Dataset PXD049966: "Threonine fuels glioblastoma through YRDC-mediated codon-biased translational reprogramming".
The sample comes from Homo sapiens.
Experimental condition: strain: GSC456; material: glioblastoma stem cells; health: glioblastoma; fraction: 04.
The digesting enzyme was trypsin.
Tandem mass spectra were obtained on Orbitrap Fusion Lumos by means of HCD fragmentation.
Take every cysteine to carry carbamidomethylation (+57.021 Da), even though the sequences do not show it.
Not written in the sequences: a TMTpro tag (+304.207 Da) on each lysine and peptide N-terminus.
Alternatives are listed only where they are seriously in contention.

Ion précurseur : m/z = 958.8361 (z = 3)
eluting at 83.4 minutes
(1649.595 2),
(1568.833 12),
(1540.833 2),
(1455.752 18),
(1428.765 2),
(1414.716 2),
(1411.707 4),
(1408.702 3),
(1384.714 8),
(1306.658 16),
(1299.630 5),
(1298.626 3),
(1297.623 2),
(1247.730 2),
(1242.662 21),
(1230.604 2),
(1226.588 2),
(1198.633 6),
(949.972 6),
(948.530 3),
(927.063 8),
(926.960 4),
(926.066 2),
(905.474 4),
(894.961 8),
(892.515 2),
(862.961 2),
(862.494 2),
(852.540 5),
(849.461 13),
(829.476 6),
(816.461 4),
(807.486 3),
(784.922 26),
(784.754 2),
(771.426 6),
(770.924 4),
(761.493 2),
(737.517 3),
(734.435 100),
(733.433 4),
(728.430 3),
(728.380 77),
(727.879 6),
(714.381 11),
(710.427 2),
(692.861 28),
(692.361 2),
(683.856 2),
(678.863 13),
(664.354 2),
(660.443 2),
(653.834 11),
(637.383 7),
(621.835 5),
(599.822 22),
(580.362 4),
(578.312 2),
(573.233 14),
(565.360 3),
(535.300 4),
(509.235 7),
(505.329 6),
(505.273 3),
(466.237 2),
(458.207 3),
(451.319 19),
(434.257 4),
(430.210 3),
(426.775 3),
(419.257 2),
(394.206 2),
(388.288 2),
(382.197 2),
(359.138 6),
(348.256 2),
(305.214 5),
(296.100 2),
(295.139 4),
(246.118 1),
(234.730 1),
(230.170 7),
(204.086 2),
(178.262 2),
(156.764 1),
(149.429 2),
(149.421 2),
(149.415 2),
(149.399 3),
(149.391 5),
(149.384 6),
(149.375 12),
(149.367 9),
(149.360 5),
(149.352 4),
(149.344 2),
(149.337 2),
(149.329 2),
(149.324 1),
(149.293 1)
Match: KDCGEWAIPGGM(+15.99)VDPGEK
Posterior probability: 0.99
Alternative assignments: none
Elemental formula: C107[13C]21H203N25[15N]6O38S2; Precursor mass error: -0.3 ppm; Bond coverage: 13 of 17; From protein: ADP-ribose pyrophosphatase, mitochondrial (NUDT9, Q9BW91); Protein positions: 205-222; Organism: Homo sapiens; Stretches of unproven order: C3-G4, P9-M12
Annotation: 305.214 tag ion, 359.138 internal PGGM(+15.99), 426.775 b2++, 451.319 y1, 458.207 internal PGGM(+15.99)V, 535.300 b4++, 573.233 internal PGGM(+15.99)VD, 580.362 y2, 599.822 b5++, 621.835 y10-CH4SO++, 637.383 y3, 653.834 y10++, 683.856 b6-H2O++, 692.861 b6++, 728.380 b7++, 734.435 y4, 737.517 b1, 784.922 b8++, 849.461 y5, 852.540 b2, 948.530 y6, 1198.633 b5, 1242.662 y10-CH4SO, 1306.658 y10, 1384.714 b6, 1455.752 b7, 1540.833 a8, 1568.833 b8